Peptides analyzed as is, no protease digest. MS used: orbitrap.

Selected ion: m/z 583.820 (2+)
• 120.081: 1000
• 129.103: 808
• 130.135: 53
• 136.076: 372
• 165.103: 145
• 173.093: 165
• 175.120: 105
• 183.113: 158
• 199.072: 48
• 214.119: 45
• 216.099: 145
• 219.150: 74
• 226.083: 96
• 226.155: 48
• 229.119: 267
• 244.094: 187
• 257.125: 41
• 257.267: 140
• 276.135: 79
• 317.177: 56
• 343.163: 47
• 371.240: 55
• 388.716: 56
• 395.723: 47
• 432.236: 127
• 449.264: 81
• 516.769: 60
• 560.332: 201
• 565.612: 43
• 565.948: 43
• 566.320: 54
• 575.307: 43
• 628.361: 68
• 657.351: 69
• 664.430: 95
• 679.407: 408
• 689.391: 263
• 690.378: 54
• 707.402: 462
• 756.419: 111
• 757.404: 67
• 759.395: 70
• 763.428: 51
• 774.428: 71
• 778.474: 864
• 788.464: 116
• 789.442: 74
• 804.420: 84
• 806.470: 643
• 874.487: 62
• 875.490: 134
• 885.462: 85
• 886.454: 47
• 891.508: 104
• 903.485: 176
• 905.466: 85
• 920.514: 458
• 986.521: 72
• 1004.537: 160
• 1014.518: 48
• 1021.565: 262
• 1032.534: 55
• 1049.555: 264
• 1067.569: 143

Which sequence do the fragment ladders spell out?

The uncharged mass of the precursor at m/z 583.820 (2+) is 1165.625 Da.

b ladder, read from the N-terminal end, beginning with a proton (1.007):
b2 276.135: +275.128 = a gap, perhaps F + Q, or K + M(+15.99)
b3 432.236: +156.101 = R
b4 560.332: +128.096 = K
b5 707.402: +147.070 = F
b6 806.470: +99.068 = V
b7 920.514: +114.044 = N
b8 1049.555: +129.041 = E
Between the last b ion and the whole peptide (MH+ - H2O): 99.07 = V

The steps fix <275.128>RKFVNEV, where a mass stands for residues that they leave open.

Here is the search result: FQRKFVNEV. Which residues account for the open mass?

275.128: FQ, 275.127 by calculation
Its calculated mass is 1165.624 Da, and the precursor gives 1165.625.

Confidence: 99%
Assigned peaks:
mz,ion
891.508,y7
276.135,b2 +FQ
432.236,b3 +R
560.332,b4 +K
707.402,b5 +F
806.470,b6 +V
920.514,b7 +N
1049.555,b8 +E
229.119,y2-H2O
343.163,y3-H2O
874.487,y7-NH3
689.391,b5-H2O
690.378,b5-NH3
788.464,b6-H2O
789.442,b6-NH3
903.485,b7-NH3
1032.534,b8-NH3
516.769,b8-NH3++
679.407,a5
778.474,a6
1021.565,a8
575.307,p-NH3++
214.119,int. VN
216.099,int. NE-CO
226.083,int. NE-H2O
244.094,int. NE
120.081,imm F